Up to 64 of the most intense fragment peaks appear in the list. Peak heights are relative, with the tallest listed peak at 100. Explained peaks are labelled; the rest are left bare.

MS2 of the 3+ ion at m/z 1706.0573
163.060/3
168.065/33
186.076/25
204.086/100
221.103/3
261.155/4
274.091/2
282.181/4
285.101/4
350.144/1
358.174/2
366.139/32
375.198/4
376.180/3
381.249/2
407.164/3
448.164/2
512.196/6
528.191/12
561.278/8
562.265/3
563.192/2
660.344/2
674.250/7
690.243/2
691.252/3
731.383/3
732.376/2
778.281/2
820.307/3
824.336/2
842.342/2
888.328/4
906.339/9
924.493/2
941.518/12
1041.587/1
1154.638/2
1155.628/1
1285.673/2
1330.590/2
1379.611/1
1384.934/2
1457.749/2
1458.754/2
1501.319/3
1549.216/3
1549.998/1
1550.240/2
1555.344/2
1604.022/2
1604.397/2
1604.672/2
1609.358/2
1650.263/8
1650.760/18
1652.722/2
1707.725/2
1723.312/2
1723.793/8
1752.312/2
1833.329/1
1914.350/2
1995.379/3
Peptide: no reliable match
Measured neutral mass: 5115.150 Da

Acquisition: Digestion: trypsin. For these spectra the fragmentation method was HCD.